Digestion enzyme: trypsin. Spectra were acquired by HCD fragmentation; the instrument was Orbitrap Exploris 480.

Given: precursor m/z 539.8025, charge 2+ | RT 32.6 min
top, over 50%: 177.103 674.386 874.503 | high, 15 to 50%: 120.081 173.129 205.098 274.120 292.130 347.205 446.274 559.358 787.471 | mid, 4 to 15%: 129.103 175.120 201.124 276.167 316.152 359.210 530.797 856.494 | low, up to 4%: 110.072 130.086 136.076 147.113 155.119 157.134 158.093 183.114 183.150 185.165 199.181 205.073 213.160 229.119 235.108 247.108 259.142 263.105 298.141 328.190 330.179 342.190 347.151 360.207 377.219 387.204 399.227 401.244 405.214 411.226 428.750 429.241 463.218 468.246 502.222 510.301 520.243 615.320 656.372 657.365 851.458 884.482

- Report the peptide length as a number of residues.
  10 residues long.

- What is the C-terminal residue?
  Arginine [R].

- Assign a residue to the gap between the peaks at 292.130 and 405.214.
  A residue mass of 113.084, that of leucine or isoleucine (L/I), matches the observed gap of 113.084.

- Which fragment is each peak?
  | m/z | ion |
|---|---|
| 175.12 | y1 |
| 276.17 | y2 |
| 347.21 | y3 |
| 446.27 | y4 |
| 559.36 | y5 |
| 674.39 | y6 |
| 787.47 | y7 |
| 874.50 | y8 |
| 205.10 | b2 |
| 292.13 | b3 |
| 405.21 | b4 |
| 520.24 | b5 |
| 158.09 | y1-NH3 |
| 259.14 | y2-NH3 |
| 330.18 | y3-NH3 |
| 656.37 | y6-H2O |
| 657.37 | y6-NH3 |
| 856.49 | y8-H2O |
| 428.75 | y8-H2O++ |
| 274.12 | b3-H2O |
| 387.20 | b4-H2O |
| 615.32 | b6-H2O |
| 177.10 | a2 |
| 377.22 | a4 |
| 530.80 | p-H2O++ |
| 173.13 | internal-SL-CO |
| 183.11 | internal-SL-H2O |
| 185.17 | internal-LV-CO |
| 201.12 | internal-SL |
| 213.16 | internal-LV |
| 229.12 | internal-LD |
| 235.11 | internal-FS |
| 298.14 | internal-SLD-H2O |
| 316.15 | internal-SLD |
| 328.19 | internal-DLV |
| 399.23 | internal-DLVA |
| 463.22 | internal-FSLD |
| 120.08 | immonium F |

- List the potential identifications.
  GFSLDLVATR
Assignment confidence: confident